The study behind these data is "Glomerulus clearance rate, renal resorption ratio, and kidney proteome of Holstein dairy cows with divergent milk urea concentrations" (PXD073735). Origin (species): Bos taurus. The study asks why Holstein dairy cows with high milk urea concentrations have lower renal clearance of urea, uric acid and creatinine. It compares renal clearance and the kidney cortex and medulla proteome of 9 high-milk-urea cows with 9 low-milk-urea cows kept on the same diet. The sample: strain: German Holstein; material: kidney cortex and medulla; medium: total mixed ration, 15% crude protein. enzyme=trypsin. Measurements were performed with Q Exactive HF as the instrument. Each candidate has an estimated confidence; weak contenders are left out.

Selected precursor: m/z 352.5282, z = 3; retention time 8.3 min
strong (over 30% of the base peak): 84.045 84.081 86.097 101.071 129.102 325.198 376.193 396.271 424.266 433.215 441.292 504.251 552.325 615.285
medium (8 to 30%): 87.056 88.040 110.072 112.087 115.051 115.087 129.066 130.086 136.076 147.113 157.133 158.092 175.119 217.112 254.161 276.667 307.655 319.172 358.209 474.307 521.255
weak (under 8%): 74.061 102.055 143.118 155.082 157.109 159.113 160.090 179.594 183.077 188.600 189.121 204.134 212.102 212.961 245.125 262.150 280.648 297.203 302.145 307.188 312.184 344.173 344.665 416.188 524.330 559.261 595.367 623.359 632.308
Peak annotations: 175.119 (y1 +R) | 262.150 (y2 +S) | 319.172 (y3 +G) | 160.090 (y3(2+)) | 376.193 (y4 +G) | 188.600 (y4(2+)) | 433.215 (y5 +G) | 217.112 (y5(2+)) | 504.251 (y6 +A) | 632.308 (y7 +Q) | 254.161 (b2 +RP) | 325.198 (b3 +A) | 424.266 (b4 +V) | 552.325 (b5 +Q) | 276.667 (b5(2+)) | 623.359 (b6 +A) | 312.184 (b6(2+)) | 157.109 (y1-18) | 158.092 (y1-17) | 245.125 (y2-17) | 302.145 (y3-17) | 179.594 (y4-18(2+)) | 416.188 (y5-17) | 615.285 (y7-17) | 307.655 (y7-18(2+)) | 307.188 (b3-18) | 297.203 (a3) | 396.271 (a4) | 524.330 (a5) | 595.367 (a6) | 87.056 (int. GG-28) | 115.051 (int. GG) | 129.066 (int. AG) | 84.045 (immonium Q-17) | 101.071 (immonium Q) | 112.087 (immonium R-17)
Putative peptide: RPAVQAGGGSR - very strong, 99%
PTMs: none
Mass error: -0.4 ppm
Backbone bonds with an ion: 9 of 10
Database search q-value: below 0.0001
Protein match: Centromere protein V (CENPV, G3N1U1)
Organism: Bos taurus